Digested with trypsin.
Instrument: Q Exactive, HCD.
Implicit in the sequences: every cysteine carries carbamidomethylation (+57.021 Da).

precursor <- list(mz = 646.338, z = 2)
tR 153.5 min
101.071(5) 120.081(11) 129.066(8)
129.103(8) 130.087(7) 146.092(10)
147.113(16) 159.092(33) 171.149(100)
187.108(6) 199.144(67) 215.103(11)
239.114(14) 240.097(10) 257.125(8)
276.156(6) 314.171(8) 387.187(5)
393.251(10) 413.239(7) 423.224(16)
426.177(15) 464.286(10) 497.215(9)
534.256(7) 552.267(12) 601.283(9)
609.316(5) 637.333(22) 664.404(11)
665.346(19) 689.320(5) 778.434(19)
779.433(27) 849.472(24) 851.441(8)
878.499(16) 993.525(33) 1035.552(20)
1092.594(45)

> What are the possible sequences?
{"QQWALLEFEK": 0.99}

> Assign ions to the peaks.
* 101.07 = a1
* 120.08 = Imm-F
* 129.10 = y1-H2O
* 130.09 = y1-NH3
* 147.11 = y1
* 159.09 = Imm-W
* 239.11 = b2-H2O
* 240.10 = b2-NH3
* 257.13 = b2
* 276.16 = y2
* 423.22 = y3
* 426.18 = b3-NH3
* 497.22 = b4-NH3
* 534.26 = y4-H2O
* 552.27 = y4
* 609.32 = b5-H2O
* 637.33 = precursor-H2O^2
* 665.35 = y5
* 778.43 = y6
* 849.47 = y7
* 851.44 = b7-H2O
* 1035.55 = y8

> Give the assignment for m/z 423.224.
The annotation at m/z 423.224 is y3, which stands for the last 3 residues (FEK), charge 1+.

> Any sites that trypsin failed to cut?
No missed sites.